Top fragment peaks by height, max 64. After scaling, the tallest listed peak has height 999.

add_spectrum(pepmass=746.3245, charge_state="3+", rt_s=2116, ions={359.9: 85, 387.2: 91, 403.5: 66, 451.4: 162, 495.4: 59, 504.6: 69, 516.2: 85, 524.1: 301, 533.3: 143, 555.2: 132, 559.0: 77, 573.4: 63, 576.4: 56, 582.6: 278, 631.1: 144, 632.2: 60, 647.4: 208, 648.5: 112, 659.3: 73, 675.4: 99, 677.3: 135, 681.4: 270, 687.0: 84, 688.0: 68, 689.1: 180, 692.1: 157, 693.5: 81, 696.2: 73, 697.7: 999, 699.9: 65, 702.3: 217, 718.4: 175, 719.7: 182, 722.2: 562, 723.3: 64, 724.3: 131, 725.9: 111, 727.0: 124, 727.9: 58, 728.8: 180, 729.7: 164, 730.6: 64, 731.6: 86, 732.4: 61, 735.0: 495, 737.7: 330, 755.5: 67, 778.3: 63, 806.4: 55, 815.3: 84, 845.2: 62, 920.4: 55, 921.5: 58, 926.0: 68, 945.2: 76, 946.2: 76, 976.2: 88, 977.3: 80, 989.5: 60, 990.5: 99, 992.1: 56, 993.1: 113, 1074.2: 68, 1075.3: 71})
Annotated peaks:
y4	387.2
y5	516.2
y6	631.1
y7	778.3
y8	945.2
y9	1074.2
y12^2+	659.3
b3	576.4
b4	647.4
b5	718.4
b7	920.4
b10^2+	582.6
b15^2+	926.0
y9-98	976.2
y10-98	1075.3
b9-18^2+	524.1
b12-98^2+	681.4
y6 13C	632.2
b4 13C	648.5
Call: (+304.21)-ISAAASDSGVES(+79.97)FDEGSSH - 0.65; or (+304.21)-ISAAASDS(+79.97)GVESFDEGSSH - 0.20
Positional isomers that this scan does not fully resolve.
From protein: Epidermal growth factor receptor kinase substrate 8 (Eps8, Q08509) | Location: 803-821

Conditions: This sample is of Mus musculus origin. The sample: strain: Collaborative Cross strains (mixed in multiplex); material: kidney; treatment: fasted 6 hours; extract: Fe-NTA phosphopeptide enrichment; multiplexed samples: male and female mice of 58 Collaborative Cross strains plus pooled reference. Enzyme: Lys-C. Fragmented by CID. Fragments were measured at unit resolution, so match them within 0.5 m/z.